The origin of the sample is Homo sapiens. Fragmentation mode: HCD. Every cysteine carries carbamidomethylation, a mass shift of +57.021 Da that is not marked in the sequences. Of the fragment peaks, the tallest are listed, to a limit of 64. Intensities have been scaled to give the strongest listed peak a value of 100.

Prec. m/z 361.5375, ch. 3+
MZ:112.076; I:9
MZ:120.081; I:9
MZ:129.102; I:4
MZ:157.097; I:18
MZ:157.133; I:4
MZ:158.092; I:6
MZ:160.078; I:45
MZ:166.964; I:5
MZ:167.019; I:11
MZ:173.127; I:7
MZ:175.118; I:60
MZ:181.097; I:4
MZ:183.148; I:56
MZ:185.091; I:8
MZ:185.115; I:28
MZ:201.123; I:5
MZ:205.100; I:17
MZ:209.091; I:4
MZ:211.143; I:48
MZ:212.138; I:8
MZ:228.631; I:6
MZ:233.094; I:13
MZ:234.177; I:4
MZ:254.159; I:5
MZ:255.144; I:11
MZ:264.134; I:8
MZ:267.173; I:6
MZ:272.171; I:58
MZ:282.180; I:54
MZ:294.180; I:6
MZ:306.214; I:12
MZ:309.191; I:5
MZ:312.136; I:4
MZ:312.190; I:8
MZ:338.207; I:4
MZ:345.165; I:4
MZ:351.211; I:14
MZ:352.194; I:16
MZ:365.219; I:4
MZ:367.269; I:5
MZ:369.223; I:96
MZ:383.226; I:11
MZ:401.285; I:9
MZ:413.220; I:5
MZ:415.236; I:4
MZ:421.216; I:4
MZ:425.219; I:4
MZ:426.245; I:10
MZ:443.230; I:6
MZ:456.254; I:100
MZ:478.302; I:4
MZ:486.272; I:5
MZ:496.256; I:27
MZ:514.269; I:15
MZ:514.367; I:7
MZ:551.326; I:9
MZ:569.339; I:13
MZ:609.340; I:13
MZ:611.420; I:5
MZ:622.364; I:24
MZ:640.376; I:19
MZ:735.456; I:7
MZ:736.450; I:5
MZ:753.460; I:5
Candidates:
  MTPLALSPPR, 99%
PTMs: none
Chemical formula: C48H83N13O13S
Monoisotopic mass: 1081.5954 Da
Error: -4.4 ppm
Explained intensity: 79%
Cleavages seen: 8 of 9
Source protein: Sex comb on midleg-like protein 4 (SCML4, Q8N228)
Protein positions: 59-68
Taxon: Homo sapiens
Order not shown by the fragments: M1-T2
Assignments: int. SP-CO (157.10); y1-NH3 (158.09); int. LS-CO (173.13); y1 (175.12); int. PL-CO (183.15); int. SP (185.09); y3^2+ (185.12); int. LS (201.12); a2 (205.10); int. PL (211.14); y4^2+ (228.63); b2 (233.09); y2-H2O (254.16); y2-NH3 (255.14); y2 (272.17); int. PLA (282.18); int. TPL-H2O (294.18); b3-H2O (312.14); int. TPL (312.19); y3-H2O (351.21); y3-NH3 (352.19); y3 (369.22); int. TPLA (383.23); a4 (415.24); b4-H2O (425.22); b4 (443.23); y4 (456.25); a5 (486.27); b5-H2O (496.26); b5 (514.27); y5-H2O (551.33); y5 (569.34); b6-H2O (609.34); y6-H2O (622.36); y6 (640.38); y7 (753.46)